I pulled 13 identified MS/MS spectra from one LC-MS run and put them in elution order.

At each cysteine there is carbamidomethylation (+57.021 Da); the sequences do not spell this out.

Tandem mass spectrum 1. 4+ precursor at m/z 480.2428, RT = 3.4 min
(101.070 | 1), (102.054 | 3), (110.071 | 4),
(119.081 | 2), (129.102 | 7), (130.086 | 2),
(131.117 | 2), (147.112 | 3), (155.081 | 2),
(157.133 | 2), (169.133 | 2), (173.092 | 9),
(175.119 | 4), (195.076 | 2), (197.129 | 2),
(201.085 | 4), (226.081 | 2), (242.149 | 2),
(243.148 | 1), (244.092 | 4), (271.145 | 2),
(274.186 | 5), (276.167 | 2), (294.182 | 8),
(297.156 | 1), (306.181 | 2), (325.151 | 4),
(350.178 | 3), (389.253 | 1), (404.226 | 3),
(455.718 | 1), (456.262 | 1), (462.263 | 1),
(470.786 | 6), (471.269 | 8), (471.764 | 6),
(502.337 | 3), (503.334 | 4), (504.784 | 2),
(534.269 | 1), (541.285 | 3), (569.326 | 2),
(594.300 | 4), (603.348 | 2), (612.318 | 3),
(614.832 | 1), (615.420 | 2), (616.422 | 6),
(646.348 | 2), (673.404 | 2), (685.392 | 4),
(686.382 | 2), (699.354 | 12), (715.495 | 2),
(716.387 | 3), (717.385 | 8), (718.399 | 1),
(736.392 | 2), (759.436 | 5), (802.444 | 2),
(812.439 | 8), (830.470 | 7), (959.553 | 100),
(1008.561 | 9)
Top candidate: AETQGANHTPVISAHQTR [99%]
Modified residues: none
Formula: C79H128N28O28
Calculated monoisotopic mass: 1916.9453 Da
Matched intensity: 24%
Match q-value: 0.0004
Ion assignments: Q immonium = 101.070, E immonium = 102.054, H immonium = 110.071, a2 = 173.092, y1 = 175.119, b2 = 201.085, y4^2+ = 271.145, y2 = 276.167, y6^2+ = 350.178, y3 = 404.226, y8^2+ = 456.262, y9^2+ = 504.784, y4 = 541.285, y5 = 612.318, y11-H2O^2+ = 614.832, y6 = 699.354, y7 = 812.439, y9 = 1008.561

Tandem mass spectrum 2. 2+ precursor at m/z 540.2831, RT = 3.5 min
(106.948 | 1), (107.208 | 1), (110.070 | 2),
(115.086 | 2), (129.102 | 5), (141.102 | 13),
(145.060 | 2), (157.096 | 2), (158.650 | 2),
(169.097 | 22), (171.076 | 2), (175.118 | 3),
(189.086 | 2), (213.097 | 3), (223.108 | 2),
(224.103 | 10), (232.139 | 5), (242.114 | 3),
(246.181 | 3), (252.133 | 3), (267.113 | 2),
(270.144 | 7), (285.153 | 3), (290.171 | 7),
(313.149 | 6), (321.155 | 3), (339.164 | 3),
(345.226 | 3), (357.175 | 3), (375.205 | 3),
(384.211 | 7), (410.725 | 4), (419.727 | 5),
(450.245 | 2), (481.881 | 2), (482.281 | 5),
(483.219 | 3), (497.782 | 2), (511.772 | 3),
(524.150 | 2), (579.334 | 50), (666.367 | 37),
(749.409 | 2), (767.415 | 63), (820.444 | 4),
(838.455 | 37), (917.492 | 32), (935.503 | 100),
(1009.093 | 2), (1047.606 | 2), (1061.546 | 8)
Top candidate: GSPATSPHLGR [99%]
Modified residues: none
Formula: C45H74N16O15
Calculated monoisotopic mass: 1078.5520 Da
Matched intensity: 90%
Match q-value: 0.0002
Ion assignments: H immonium = 110.070, PA-CO internal = 141.102, b2 = 145.060, PA internal = 169.097, TS-H2O internal = 171.076, y1 = 175.118, TS internal = 189.086, b3-H2O = 224.103, y2 = 232.139, b3 = 242.114, PAT-H2O internal = 252.133, PAT internal = 270.144, a4 = 285.153, y5^2+ = 290.171, b4 = 313.149, y3 = 345.226, SPAT internal = 357.175, y7-H2O^2+ = 375.205, y7^2+ = 384.211, y8-H2O^2+ = 410.725, y8^2+ = 419.727, y4 = 482.281, b6-H2O = 483.219, y10^2+ = 511.772, y5 = 579.334, y6 = 666.367, y7-H2O = 749.409, y7 = 767.415, y8-H2O = 820.444, y8 = 838.455, y9-H2O = 917.492, y9 = 935.503

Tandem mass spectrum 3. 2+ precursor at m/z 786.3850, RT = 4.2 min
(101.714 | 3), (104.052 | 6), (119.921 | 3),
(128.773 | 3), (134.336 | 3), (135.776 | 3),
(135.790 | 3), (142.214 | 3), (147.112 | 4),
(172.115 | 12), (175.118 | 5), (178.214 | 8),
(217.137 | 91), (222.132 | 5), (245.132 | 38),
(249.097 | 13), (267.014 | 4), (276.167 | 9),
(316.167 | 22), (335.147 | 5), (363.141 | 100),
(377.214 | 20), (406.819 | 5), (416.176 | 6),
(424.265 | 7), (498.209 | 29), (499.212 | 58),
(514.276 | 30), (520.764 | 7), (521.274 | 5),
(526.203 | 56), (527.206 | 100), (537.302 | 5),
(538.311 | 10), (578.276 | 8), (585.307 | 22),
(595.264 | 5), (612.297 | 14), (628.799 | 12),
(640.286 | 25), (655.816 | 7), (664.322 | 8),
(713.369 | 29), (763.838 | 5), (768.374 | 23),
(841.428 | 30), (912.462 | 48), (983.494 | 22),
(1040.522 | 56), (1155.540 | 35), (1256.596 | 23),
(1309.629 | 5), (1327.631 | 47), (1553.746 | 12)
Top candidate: MLATDGAAQQAHTTR [99%]
Modified residues: none
Formula: C63H106N22O23S
Calculated monoisotopic mass: 1570.7522 Da
Matched intensity: 54%
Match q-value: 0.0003
Ion assignments: M immonium = 104.052, y1 = 175.118, a2 = 217.137, b2 = 245.132, y2 = 276.167, b3 = 316.167, y3 = 377.214, y4 = 514.276, y10^2+ = 520.764, y11^2+ = 578.276, y5 = 585.307, y12^2+ = 628.799, b13-NH3^2+ = 640.286, y13-NH3^2+ = 655.816, y13^2+ = 664.322, y6 = 713.369, y7 = 841.428, y8 = 912.462, y9 = 983.494, y10 = 1040.522, y11 = 1155.540, y12 = 1256.596, y13-H2O = 1309.629, y13 = 1327.631

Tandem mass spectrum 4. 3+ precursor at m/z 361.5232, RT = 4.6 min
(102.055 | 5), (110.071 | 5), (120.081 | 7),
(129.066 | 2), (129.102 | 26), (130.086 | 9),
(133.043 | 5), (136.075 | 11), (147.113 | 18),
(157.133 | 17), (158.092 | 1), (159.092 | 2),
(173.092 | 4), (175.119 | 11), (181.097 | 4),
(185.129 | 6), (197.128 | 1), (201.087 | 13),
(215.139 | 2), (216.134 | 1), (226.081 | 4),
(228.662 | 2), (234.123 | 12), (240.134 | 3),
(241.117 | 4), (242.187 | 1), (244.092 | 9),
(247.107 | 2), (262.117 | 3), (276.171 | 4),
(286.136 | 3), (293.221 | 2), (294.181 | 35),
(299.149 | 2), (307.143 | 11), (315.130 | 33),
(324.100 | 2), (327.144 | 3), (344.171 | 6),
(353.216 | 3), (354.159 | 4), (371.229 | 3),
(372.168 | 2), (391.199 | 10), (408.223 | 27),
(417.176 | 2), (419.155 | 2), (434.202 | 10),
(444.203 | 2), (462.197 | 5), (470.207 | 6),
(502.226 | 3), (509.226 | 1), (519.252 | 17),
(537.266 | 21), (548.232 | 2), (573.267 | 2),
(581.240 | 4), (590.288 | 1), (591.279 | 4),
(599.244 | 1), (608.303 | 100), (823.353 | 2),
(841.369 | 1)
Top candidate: LKELEYCK [90%]
Modified residues: only the fixed ones
Formula: C48H79N11O15S
Calculated monoisotopic mass: 1081.5478 Da
Matched intensity: 20%
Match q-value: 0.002
Ion assignments: E immonium = 102.055, y1-H2O = 129.102, y1-NH3 = 130.086, C(cam) immonium = 133.043, Y immonium = 136.075, y1 = 147.113, b2 = 242.187, y2 = 307.143, b3-H2O = 353.216, b3 = 371.229, y3 = 470.207, y4-H2O = 581.240, y4 = 599.244, y6-H2O = 823.353, y6 = 841.369

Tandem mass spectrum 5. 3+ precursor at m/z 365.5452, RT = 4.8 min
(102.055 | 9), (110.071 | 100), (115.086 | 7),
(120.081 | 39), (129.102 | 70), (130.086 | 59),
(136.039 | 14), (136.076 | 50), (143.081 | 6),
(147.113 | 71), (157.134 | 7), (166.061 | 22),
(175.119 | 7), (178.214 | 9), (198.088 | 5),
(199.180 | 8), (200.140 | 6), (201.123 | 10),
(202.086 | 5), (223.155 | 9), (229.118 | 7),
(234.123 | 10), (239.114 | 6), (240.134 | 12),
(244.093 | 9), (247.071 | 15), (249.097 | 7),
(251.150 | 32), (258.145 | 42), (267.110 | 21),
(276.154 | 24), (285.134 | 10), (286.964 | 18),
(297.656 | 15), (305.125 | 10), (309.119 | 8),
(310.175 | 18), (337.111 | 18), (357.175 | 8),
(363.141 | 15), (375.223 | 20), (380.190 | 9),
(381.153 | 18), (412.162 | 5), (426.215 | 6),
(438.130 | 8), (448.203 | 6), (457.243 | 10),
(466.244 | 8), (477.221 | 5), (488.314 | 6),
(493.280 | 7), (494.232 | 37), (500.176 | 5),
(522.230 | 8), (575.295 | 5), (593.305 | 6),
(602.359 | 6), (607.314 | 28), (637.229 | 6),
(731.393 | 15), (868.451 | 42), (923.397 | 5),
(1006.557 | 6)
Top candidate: IIHENIVEK [99%]
Modified residues: none
Formula: C49H83N13O15
Calculated monoisotopic mass: 1093.6132 Da
Matched intensity: 65%
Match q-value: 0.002
Ion assignments: E immonium = 102.055, H immonium = 110.071, y1-H2O = 129.102, y1-NH3 = 130.086, y1 = 147.113, a2 = 199.180, VE-CO internal = 201.123, IH-CO internal = 223.155, VE internal = 229.118, HE-CO internal = 239.114, EN internal = 244.093, HE-H2O internal = 249.097, IH internal = 251.150, y2-H2O = 258.145, HE internal = 267.110, y2 = 276.154, ENI internal = 357.175, HEN-H2O internal = 363.141, y3 = 375.223, IHE internal = 380.190, HEN internal = 381.153, y7-NH3^2+ = 426.215, b8-NH3^2+ = 466.244, y4 = 488.314, b4 = 493.280, IHEN internal = 494.232, y5 = 602.359, b5 = 607.314, y6 = 731.393, y7 = 868.451

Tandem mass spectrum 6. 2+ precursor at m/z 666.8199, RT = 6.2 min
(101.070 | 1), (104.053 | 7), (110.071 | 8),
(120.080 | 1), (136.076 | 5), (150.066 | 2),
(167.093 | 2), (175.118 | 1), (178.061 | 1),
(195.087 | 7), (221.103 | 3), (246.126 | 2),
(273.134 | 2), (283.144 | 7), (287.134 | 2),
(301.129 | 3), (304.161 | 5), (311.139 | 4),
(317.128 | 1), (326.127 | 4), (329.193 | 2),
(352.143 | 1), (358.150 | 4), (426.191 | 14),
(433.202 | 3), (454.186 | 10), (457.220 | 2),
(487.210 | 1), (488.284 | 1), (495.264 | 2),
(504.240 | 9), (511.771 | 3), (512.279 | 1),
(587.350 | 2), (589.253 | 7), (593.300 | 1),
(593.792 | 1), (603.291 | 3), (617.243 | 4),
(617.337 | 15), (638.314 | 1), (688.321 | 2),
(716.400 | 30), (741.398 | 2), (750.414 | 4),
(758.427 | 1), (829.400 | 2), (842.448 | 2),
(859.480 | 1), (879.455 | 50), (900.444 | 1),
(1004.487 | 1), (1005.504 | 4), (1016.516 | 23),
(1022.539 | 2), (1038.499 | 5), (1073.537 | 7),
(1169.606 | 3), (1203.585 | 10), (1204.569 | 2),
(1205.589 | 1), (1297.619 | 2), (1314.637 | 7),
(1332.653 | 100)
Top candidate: GAMGHYVLAERE [99%]
Modified residues: none
Formula: C57H89N17O18S
Calculated monoisotopic mass: 1331.6292 Da
Matched intensity: 56%
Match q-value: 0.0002
Ion assignments: a2 = 101.070, M immonium = 104.053, H immonium = 110.071, Y immonium = 136.076, GH-CO internal = 167.093, GH internal = 195.087, HY-CO internal = 273.134, y2-NH3 = 287.134, HY internal = 301.129, y2 = 304.161, b4 = 317.128, MGH internal = 326.127, GHY internal = 358.150, a5 = 426.191, y3 = 433.202, b5 = 454.186, GHYV internal = 457.220, y4-NH3 = 487.210, y4 = 504.240, a6 = 589.253, b11^2+ = 593.300, y10-H2O^2+ = 593.792, b6 = 617.243, y5 = 617.337, y11^2+ = 638.314, y6 = 716.400, b8 = 829.400, y7 = 879.455, b9 = 900.444, y8 = 1016.516, y9 = 1073.537, y10 = 1204.569

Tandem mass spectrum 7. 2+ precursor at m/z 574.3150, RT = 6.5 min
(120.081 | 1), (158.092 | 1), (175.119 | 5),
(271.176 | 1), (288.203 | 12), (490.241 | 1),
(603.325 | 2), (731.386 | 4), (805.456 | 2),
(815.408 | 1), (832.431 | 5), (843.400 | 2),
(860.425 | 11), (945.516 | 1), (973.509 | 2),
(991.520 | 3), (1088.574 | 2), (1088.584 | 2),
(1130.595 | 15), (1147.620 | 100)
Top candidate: RGEFIQEIR [99%]
Modified residues: none
Formula: C50H82N16O15
Calculated monoisotopic mass: 1146.6146 Da
Matched intensity: 88%
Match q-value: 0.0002
Ion assignments: F immonium = 120.081, y1-NH3 = 158.092, y1 = 175.119, y2-NH3 = 271.176, y2 = 288.203, b4 = 490.241, b5 = 603.325, b6 = 731.386, y6 = 805.456, a7 = 832.431, b7-NH3 = 843.400, b7 = 860.425, a8 = 945.516, b8 = 973.509, y8 = 991.520, prec = 1147.620

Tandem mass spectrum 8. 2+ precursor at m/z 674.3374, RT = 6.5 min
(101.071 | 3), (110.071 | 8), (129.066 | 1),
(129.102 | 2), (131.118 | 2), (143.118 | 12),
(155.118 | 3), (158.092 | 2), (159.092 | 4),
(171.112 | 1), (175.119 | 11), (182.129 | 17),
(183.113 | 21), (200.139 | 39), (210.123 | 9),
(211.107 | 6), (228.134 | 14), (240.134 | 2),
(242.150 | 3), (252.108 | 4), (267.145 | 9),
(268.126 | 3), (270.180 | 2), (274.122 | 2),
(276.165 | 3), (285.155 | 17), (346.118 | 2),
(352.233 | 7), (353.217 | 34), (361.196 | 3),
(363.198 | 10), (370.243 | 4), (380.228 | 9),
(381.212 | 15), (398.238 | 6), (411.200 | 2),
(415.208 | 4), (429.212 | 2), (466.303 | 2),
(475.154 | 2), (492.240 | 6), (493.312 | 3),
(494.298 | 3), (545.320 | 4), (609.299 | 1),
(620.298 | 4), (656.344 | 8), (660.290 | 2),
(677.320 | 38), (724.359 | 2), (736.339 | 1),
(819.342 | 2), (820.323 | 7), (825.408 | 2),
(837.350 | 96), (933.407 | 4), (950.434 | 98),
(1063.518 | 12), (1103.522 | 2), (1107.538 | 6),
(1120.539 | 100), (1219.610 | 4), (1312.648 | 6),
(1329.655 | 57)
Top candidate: QVGIICGQESTR [99%]
Modified residues: only the fixed ones
Formula: C54H94N18O20S
Calculated monoisotopic mass: 1346.6612 Da
Matched intensity: 73%
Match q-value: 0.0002
Ion assignments: a1 = 101.071, GI-CO internal = 143.118, y1-NH3 = 158.092, GI internal = 171.112, y1 = 175.119, a2 = 200.139, b2-H2O = 210.123, b2-NH3 = 211.107, b2 = 228.134, b3-H2O = 267.145, b3-NH3 = 268.126, VGI internal = 270.180, IC internal = 274.122, y2 = 276.165, b3 = 285.155, CGQ internal = 346.118, y3 = 363.198, a4 = 370.243, b4-H2O = 380.228, b4-NH3 = 381.212, b4 = 398.238, y4 = 492.240, b5-H2O = 493.312, b5-NH3 = 494.298, y5 = 620.298, y6-NH3 = 660.290, y6 = 677.320, y7-H2O = 819.342, y7-NH3 = 820.323, y7 = 837.350, y8-NH3 = 933.407, y8 = 950.434, y9 = 1063.518, y10-NH3 = 1103.522, y10 = 1120.539, y11 = 1219.610

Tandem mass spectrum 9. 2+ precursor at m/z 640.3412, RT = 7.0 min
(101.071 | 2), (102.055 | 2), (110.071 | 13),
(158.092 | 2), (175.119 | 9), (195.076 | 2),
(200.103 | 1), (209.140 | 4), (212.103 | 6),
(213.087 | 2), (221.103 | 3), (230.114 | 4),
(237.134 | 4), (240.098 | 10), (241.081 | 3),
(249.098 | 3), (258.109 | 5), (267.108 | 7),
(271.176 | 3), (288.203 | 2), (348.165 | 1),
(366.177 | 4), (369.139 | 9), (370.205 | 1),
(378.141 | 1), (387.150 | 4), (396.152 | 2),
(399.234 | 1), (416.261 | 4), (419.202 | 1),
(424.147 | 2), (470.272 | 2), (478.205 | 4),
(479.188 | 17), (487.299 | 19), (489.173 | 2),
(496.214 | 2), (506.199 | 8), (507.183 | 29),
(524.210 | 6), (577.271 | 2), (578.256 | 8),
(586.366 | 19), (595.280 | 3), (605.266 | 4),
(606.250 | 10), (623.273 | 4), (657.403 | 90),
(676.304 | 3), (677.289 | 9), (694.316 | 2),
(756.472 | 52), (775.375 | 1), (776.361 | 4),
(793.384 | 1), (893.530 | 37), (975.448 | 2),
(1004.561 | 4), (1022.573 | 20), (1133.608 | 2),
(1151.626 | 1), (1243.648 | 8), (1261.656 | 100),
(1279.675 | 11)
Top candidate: QTPAHSLEQLR [90%]
Modified residues: none
Formula: C54H90N18O18
Calculated monoisotopic mass: 1278.6680 Da
Matched intensity: 11%
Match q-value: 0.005
Ion assignments: a1 = 101.071, E immonium = 102.055, H immonium = 110.071, y1-NH3 = 158.092, y1 = 175.119, b2-H2O = 212.103, b2-NH3 = 213.087, b2 = 230.114, y2-NH3 = 271.176, y2 = 288.203, y3-NH3 = 399.234, y3 = 416.261, b6-NH3 = 605.266, b9-NH3 = 975.448, y10-H2O = 1133.608, y10 = 1151.626, prec = 1279.675

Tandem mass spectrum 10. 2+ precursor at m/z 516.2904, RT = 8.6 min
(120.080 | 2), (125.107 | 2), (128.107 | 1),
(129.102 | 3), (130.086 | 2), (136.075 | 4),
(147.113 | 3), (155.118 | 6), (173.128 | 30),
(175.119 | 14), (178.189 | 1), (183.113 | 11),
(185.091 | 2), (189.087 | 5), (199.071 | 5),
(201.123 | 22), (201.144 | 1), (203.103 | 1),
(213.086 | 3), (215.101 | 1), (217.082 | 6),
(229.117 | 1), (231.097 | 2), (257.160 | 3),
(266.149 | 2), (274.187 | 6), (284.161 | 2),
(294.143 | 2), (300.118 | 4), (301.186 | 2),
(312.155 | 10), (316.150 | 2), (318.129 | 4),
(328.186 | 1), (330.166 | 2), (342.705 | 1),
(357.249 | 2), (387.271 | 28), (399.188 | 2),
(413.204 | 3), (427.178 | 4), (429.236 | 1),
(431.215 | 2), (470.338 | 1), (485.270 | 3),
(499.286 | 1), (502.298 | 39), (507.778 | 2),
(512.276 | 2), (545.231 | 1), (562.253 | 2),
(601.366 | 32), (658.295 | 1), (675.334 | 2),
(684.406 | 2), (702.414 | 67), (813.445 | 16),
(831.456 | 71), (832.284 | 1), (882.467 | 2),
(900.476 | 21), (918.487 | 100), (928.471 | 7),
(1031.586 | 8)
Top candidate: LSETVDLVR [99%]
Modified residues: none
Formula: C44H78N12O16
Calculated monoisotopic mass: 1030.5659 Da
Matched intensity: 89%
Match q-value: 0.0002
Ion assignments: a2 = 173.128, y1 = 175.119, b2-H2O = 183.113, SE-CO internal = 189.087, SE-H2O internal = 199.071, b2 = 201.123, ET-CO internal = 203.103, ET-H2O internal = 213.086, VD internal = 215.101, SE internal = 217.082, DL internal = 229.117, ET internal = 231.097, y2-NH3 = 257.160, y2 = 274.187, SET-H2O internal = 300.118, y5^2+ = 301.186, b3-H2O = 312.155, TVD internal = 316.150, SET internal = 318.129, VDL internal = 328.186, b3 = 330.166, y6-H2O^2+ = 342.705, y3 = 387.271, b4-H2O = 413.204, TVDL internal = 429.236, b4 = 431.215, y4-NH3 = 485.270, y4 = 502.298, prec-NH3^2+ = 507.778, b5-H2O = 512.276, y5 = 601.366, y6-H2O = 684.406, y6 = 702.414, y7-H2O = 813.445, y7 = 831.456, y8-H2O = 900.476, y8 = 918.487

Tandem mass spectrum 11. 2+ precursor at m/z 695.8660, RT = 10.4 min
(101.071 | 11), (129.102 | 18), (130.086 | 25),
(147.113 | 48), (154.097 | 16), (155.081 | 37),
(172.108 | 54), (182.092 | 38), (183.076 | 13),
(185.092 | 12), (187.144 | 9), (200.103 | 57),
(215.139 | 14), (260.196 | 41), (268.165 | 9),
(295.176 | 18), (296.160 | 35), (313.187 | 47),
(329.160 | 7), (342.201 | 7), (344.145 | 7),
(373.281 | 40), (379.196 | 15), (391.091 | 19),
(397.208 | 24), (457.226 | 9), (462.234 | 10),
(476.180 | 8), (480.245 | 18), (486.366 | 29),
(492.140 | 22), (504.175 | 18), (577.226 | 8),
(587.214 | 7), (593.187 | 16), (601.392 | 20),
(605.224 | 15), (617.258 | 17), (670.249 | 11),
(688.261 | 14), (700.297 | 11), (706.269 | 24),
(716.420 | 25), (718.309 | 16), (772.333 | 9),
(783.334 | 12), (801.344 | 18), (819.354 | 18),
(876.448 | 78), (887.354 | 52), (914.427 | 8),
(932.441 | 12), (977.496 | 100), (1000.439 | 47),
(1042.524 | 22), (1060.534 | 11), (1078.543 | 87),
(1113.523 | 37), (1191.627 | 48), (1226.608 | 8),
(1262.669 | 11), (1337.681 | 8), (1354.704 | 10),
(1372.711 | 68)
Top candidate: QALTTCDDILIK [99%]
Modified residues: only the fixed ones
Formula: C59H103N15O21S
Calculated monoisotopic mass: 1389.7174 Da
Matched intensity: 73%
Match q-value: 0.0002
Ion assignments: a1 = 101.071, y1-H2O = 129.102, y1-NH3 = 130.086, y1 = 147.113, a2 = 172.108, b2-H2O = 182.092, b2-NH3 = 183.076, LT-CO internal = 187.144, b2 = 200.103, LT internal = 215.139, y2 = 260.196, b3-H2O = 295.176, b3-NH3 = 296.160, b3 = 313.187, DIL internal = 342.201, DDI internal = 344.145, y3 = 373.281, CDD internal = 391.091, b4-NH3 = 397.208, DDIL internal = 457.226, y8-H2O^2+ = 480.245, y4 = 486.366, TCDD internal = 492.140, CDDI internal = 504.175, y5 = 601.392, y6 = 716.420, b7-H2O = 772.333, y7 = 876.448, b8-H2O = 887.354, y8 = 977.496, b9-H2O = 1000.439, y9-H2O = 1060.534, y9 = 1078.543, b10-H2O = 1113.523, y10 = 1191.627, b11-H2O = 1226.608, y11 = 1262.669

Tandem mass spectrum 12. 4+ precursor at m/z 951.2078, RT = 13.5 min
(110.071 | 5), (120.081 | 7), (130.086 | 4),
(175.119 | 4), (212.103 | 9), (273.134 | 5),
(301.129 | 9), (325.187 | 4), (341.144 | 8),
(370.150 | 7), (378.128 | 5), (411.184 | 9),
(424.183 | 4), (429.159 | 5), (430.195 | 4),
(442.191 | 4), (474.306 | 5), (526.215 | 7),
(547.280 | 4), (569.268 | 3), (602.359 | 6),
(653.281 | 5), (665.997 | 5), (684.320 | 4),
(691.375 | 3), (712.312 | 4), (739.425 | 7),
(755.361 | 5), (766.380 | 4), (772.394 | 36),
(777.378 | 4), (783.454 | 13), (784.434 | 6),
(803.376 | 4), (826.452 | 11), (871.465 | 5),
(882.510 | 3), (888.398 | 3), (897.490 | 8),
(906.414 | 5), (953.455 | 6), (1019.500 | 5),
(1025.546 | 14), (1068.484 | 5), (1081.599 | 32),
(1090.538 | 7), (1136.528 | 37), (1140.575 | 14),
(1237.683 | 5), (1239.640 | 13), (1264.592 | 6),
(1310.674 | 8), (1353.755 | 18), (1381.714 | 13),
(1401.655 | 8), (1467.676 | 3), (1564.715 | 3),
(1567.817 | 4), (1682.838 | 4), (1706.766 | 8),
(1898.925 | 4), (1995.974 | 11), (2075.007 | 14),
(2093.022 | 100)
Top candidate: YKEENIELAFDDLEPPTDDSVAAVDQASHQSLVR [99%]
Modified residues: none
Formula: C164H253N43O61
Calculated monoisotopic mass: 3800.8017 Da
Matched intensity: 52%
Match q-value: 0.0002
Ion assignments: H immonium = 110.071, F immonium = 120.081, y1 = 175.119, FDD internal = 378.128, PPTD internal = 411.184, PTDD internal = 429.159, y4 = 474.306, PPTDD internal = 526.215, y5 = 602.359, y19^3+ = 665.997, y6 = 739.425, b6 = 777.378, y7 = 826.452, b7-H2O = 888.398, y8 = 897.490, b7 = 906.414, b8 = 1019.500, y9 = 1025.546, b9 = 1090.538, y10 = 1140.575, y11 = 1239.640, y12 = 1310.674, y13 = 1381.714, b12 = 1467.676, y15 = 1567.817, y16 = 1682.838, y18 = 1898.925, y19 = 1995.974, y20-H2O = 2075.007, y20 = 2093.022
Likely co-fragmented peptide: TTPNETISTLNLYHQPSWIFCNGR/3 at m/z 950.46, with y5 = 653.281, y9 = 1136.528, y10 = 1264.592, y11 = 1401.655, y12 = 1564.715

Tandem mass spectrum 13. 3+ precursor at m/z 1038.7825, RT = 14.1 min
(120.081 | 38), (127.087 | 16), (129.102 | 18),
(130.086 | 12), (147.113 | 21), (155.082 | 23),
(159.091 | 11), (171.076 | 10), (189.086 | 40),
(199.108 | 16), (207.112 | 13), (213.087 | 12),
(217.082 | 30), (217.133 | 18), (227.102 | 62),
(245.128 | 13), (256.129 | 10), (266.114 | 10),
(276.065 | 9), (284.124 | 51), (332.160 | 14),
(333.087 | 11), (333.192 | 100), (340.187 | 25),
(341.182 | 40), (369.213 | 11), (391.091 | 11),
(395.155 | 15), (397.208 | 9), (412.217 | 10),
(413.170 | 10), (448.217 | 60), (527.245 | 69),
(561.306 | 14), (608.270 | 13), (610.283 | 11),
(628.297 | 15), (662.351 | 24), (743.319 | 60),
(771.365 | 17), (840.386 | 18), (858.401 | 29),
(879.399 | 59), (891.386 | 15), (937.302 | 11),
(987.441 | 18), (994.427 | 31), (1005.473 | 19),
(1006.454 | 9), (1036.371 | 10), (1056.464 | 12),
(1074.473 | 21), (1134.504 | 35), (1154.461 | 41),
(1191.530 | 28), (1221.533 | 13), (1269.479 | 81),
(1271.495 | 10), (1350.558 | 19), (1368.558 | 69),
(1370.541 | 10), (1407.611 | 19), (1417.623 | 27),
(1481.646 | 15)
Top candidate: SEPDKADPFSFEGPEIVDCDGCTIDWK [99%]
Modified residues: only the fixed ones
Formula: C135H196N32O49S2
Calculated monoisotopic mass: 3113.3270 Da
Matched intensity: 80%
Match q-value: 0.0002
Ion assignments: F immonium = 120.081, GP-CO internal = 127.087, y1-H2O = 129.102, y1-NH3 = 130.086, y1 = 147.113, GP internal = 155.082, W immonium = 159.091, a2 = 189.086, EP-CO internal = 199.108, PD internal = 213.087, b2 = 217.082, PF-CO internal = 217.133, EP internal = 227.102, PF internal = 245.128, DC internal = 276.065, ADP internal = 284.124, PFS internal = 332.160, CDG internal = 333.087, y2 = 333.192, PEI internal = 340.187, PDK internal = 341.182, DCD internal = 391.091, GPEI internal = 397.208, PDKA internal = 412.217, y3 = 448.217, PDKAD internal = 527.245, y4 = 561.306, PFSFE internal = 608.270, b6-H2O = 610.283, b6 = 628.297, y5 = 662.351, b7 = 743.319, b8 = 840.386, y7 = 879.399, b9 = 987.441, y8 = 994.427, b10-H2O = 1056.464, b10 = 1074.473, y9 = 1154.461, b11 = 1221.533, y10 = 1269.479, y11 = 1368.558, b13 = 1407.611, y12 = 1481.646

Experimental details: The study provides deep proteomes of cell line models used in SARS-CoV-2 research (Calu-3, Caco-2, ACE2-transfected A549, Vero E6) and follows proteome changes upon SARS-CoV-2 infection of Vero E6 cells. It also builds spectral libraries for DIA and PRM assays of viral proteins. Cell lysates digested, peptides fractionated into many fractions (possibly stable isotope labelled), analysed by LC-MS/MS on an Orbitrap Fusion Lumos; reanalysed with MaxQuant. Experimental condition: material: cells. Digestion of the proteins employed trypsin. Spectra from Orbitrap Fusion Lumos.